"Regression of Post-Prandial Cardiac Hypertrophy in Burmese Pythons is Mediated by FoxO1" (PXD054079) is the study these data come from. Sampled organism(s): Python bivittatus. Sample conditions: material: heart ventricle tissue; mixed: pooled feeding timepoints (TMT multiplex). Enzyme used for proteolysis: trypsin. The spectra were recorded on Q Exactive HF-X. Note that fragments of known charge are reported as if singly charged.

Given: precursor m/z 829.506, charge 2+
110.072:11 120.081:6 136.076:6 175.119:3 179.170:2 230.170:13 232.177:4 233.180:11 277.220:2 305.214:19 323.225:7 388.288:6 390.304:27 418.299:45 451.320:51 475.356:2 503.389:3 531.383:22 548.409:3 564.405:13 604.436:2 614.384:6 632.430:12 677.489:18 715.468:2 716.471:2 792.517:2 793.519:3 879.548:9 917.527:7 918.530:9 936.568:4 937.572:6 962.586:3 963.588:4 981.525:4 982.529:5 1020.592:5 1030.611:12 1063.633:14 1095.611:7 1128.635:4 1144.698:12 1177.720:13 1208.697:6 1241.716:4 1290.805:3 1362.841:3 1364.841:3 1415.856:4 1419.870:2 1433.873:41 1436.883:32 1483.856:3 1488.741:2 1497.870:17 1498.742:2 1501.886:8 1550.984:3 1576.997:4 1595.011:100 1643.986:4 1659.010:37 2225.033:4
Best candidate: [TMTpro]-IITM[Oxidation]SDLIK[TMTpro]
Conf.: confident
Mods: a TMTpro tag on the N-terminus, oxidation on M4 and a TMTpro tag on K9
Molecular formula: C62[13C]14H134N12[15N]4O21S
Calculated mass: 1656.9981 Da
Cleavages seen: 8 of 8
Organism: Python bivittatus
Residues whose order the peaks leave open: none
Marked peaks: 305.214 (cleaved tag) | 390.304 (a1) | 418.299 (b1) | 451.320 (y1) | 503.389 (a2) | 531.383 (b2) | 564.405 (y2) | 604.436 (a3) | 632.430 (b3) | 677.489 (y3) | 715.468 (b4-CH4SO) | 792.517 (y4) | 879.548 (y5) | 917.527 (b6-CH4SO) | 962.586 (y6-CH4SO) | 981.525 (b6) | 1030.611 (b7-CH4SO) | 1063.633 (y7-CH4SO)